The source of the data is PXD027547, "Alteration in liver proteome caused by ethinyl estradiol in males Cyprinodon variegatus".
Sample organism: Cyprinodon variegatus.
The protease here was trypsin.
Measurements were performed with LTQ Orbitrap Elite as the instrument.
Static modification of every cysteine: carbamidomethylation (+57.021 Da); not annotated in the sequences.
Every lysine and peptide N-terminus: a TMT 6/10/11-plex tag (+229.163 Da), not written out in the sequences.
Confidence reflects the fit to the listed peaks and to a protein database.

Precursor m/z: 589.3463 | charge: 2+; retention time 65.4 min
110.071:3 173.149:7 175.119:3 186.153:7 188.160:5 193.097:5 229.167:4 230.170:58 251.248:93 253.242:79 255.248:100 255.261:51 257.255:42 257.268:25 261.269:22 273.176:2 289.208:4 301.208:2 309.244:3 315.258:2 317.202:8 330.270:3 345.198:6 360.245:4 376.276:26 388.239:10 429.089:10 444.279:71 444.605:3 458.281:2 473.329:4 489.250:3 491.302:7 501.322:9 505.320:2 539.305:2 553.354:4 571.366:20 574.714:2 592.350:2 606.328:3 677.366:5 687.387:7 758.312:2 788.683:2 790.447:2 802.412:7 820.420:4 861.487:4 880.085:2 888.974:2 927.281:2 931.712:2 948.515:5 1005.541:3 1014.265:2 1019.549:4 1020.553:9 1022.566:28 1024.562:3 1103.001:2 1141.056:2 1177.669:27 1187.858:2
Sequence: SALADDK - 90%
Modified residues: only the fixed ones; Calculated monoisotopic mass: 1176.6756 Da; Precursor mass error: +2.1 ppm; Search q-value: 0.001
Fragment assignments: 376.276 y1; 491.302 y2; 606.328 y3; 677.366 y4; 790.447 y5; 861.487 y6; 317.202 b1; 388.239 b2; 501.322 b3; 687.387 b5; 802.412 b6; 289.208 a1; 360.245 a2; 473.329 a3; 230.170 tag ion